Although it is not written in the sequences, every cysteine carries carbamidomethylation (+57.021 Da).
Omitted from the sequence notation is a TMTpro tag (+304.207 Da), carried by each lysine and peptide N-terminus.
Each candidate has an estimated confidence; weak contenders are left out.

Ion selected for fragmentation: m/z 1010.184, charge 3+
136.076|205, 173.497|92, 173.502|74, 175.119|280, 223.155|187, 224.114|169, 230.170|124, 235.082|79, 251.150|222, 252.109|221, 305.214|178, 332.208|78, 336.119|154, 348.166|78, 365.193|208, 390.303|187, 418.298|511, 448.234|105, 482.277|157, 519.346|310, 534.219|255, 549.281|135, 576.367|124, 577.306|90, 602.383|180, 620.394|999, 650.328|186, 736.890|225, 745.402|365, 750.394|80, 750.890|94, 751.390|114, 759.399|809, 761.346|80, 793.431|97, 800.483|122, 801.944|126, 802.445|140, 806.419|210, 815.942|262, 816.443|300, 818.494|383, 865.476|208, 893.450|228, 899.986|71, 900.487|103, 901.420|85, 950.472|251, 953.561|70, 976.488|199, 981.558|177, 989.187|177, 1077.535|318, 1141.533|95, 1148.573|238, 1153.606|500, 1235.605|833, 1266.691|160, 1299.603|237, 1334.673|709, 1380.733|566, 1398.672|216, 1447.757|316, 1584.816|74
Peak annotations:
175.12,y1
448.23,y3
549.28,y4
650.33,y5
806.42,y7
893.45,y8
1141.53,y10
1299.60,y12
1398.67,y13
418.30,b1
519.35,b2
620.39,b3
818.49,b5
981.56,b6
1153.61,b8
1266.69,b9
1380.73,b10
759.40,b11++
815.94,b12++
865.48,b13++
976.49,y9-CH4SO
1077.54,y10-CH4SO
1148.57,y11-CH4SO
1235.61,y12-CH4SO
1334.67,y13-CH4SO
1447.76,y14-CH4SO
1584.82,y15-CH4SO
602.38,b3-H2O
800.48,b5-H2O
750.39,b11-H2O++
750.89,b11-NH3++
899.99,b14-H2O++
390.30,a1
953.56,a6
223.16,int. HL-CO
224.11,int. NH-CO
251.15,int. HL
252.11,int. NH
336.12,int. YGD
365.19,int. LNH
534.22,int. PTYGD
136.08,imm(Y)
305.21,tag ion
751.39,b11-NH3++ 13C
816.44,b12++ 13C
900.49,b14-H2O++ 13C
Interpretation: LTTPTYGDLNHLVSATM(ox)SGVTTCLR - 99%
PTMs: oxidation on M17
Elemental formula: C123[13C]7H215N33[15N]2O43S2
Intensity explained: 84%
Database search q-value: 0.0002
Precursor neutral mass: 3027.530 Da
Residues whose order the peaks leave open: P4-T5, G7-D8, S14-A15, T16-M17, G19-V20, C23-L24

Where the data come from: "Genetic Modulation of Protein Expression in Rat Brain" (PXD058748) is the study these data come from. The sample was sourced from Rattus norvegicus. Experimental condition: material: whole brain. The proteins were cleaved with trypsin. Fragmentation was carried out by HCD, with Orbitrap Fusion as the instrument.